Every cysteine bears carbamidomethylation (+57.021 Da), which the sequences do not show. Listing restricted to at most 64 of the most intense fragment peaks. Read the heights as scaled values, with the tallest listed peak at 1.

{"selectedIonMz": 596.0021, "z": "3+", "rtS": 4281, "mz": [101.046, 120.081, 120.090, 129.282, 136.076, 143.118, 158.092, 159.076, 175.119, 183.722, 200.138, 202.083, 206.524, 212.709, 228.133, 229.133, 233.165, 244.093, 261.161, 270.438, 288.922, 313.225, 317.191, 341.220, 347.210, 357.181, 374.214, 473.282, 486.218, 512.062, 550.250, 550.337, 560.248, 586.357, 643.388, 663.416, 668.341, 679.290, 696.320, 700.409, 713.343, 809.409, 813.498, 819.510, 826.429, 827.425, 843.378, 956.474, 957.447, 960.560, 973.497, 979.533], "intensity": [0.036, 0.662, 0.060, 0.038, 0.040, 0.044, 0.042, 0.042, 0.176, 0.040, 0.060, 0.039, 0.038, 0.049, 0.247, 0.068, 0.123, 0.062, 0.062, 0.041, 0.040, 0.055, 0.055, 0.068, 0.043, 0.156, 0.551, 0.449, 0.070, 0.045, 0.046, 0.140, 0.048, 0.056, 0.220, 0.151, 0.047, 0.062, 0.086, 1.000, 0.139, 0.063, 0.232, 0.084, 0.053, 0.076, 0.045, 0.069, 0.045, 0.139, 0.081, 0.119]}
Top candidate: LNLENEIFIGGLVGAAR (confidence 0.99)
Modified residues: none
Formula: C80H132N22O24
Monoisotopic mass: 1784.9785 Da
Precursor mass error: +3.3 ppm
Share of listed intensity explained: 73%
Cleavages seen: 11 of 16
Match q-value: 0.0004
Assigned peaks: 120.081 imm(F), 158.092 y1-NH3+, 175.119 y1+, 200.138 a2+, 228.133 b2+, 233.165 IF-CO internal, 244.093 EN internal, 261.161 IF internal, 313.225 a3+, 317.191 y3+, 341.220 b3+, 374.214 y4+, 473.282 y5+, 486.218 LENE internal, 643.388 y7+, 696.320 b6-NH3+, 700.409 y8+, 713.343 b6+, 809.409 b7-NH3+, 813.498 y9+, 826.429 b7+, 956.474 b8-NH3+, 960.560 y10+, 973.497 b8+

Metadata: Species in the dataset: Mus musculus and Rattus norvegicus. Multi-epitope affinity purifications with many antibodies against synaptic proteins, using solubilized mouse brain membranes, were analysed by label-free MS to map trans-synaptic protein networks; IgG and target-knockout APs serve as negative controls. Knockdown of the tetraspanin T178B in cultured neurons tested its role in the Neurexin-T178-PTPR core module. Enzyme used for proteolysis: trypsin.